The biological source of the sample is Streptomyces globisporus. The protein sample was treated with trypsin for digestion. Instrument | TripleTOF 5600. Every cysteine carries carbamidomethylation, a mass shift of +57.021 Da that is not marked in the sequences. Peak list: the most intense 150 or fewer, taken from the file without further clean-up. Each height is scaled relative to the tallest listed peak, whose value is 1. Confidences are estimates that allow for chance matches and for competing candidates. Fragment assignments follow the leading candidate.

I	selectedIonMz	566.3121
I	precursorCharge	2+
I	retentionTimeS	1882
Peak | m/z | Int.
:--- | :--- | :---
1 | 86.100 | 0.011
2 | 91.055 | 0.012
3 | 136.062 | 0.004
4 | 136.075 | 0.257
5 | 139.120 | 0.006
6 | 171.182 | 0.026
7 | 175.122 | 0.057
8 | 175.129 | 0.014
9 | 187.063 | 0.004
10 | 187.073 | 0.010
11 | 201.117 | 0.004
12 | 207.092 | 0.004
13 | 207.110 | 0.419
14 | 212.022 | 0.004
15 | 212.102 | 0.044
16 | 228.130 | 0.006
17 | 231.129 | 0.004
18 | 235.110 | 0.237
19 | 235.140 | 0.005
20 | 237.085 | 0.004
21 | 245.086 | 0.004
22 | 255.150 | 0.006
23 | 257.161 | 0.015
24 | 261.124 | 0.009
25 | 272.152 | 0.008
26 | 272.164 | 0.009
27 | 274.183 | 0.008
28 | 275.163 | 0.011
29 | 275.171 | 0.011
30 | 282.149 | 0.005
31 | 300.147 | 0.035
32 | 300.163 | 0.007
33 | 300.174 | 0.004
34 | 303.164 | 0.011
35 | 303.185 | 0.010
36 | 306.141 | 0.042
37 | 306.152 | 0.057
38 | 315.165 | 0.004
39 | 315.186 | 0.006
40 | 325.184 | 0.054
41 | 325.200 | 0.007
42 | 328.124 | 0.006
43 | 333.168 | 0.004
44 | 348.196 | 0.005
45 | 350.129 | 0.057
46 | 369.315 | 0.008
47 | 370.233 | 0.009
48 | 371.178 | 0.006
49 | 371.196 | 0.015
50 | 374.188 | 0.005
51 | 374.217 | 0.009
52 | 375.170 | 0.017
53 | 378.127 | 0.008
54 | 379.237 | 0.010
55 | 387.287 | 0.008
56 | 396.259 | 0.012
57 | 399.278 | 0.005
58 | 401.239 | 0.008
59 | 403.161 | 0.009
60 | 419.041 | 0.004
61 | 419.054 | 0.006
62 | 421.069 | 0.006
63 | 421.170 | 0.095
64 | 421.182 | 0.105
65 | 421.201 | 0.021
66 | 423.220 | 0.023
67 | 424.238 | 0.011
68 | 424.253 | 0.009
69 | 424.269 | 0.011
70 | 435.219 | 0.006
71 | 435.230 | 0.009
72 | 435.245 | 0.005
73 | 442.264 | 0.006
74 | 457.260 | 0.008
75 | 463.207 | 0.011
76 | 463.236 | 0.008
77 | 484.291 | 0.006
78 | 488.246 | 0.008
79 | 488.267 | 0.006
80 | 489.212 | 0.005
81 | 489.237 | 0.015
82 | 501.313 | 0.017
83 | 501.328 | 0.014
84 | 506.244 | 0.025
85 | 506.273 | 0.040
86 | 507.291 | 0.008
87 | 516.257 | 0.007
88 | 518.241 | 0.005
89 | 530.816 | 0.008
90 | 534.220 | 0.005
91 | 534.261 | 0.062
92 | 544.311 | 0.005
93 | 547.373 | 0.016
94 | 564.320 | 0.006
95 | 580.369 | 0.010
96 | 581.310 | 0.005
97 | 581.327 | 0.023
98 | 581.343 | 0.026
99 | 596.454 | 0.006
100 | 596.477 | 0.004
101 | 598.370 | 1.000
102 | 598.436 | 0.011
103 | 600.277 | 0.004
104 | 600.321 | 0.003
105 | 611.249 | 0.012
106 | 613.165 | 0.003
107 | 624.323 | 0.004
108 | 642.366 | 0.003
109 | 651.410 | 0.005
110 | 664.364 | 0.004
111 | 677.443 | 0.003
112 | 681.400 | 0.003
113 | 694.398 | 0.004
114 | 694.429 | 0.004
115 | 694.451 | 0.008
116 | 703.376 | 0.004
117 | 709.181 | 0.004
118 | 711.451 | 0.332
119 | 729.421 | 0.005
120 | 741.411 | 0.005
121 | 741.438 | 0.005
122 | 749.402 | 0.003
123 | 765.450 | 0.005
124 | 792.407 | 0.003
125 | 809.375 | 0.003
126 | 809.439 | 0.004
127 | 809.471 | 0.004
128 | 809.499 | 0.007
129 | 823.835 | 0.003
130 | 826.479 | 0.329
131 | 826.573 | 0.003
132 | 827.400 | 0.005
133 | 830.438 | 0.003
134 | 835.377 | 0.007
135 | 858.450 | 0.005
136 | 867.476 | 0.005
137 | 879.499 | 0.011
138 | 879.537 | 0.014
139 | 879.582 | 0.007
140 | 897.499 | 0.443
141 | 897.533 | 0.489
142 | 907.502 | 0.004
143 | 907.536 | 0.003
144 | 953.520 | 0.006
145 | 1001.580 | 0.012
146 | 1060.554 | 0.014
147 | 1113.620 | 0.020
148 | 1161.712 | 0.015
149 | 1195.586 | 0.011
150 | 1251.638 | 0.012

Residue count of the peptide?
10 amino acid residues.

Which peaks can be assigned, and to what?
y1 +R = 175.122 | y2 +V = 274.183 | y4 +NL = 501.313 | y5 +P = 598.370 | y6 +I = 711.451 | y7 +D = 826.479 | y8 +A = 897.499 | b2 +AY = 235.110 | b3 +A = 306.141 | b4 +D = 421.170 | b5 +I = 534.261 | b8 +PNL = 858.450 | y2-NH3 = 257.161 | y4-NH3 = 484.291 | y5-NH3 = 581.343 | y6-NH3 = 694.429 | y7-NH3 = 809.439 | y8-H2O = 879.499 | b4-H2O = 403.161 | a2 = 207.110 | a8 = 830.438 | internal-AD = 187.073 | internal-PN = 212.102 | internal-PNLV = 424.253 | imm. Y = 136.075

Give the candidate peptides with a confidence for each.
1. AYADIPNLVR	0.99

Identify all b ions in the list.
b2, b3, b4, b5 and b8.

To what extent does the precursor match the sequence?
Against the calculated m/z of 566.3115, the error is +1.1 ppm.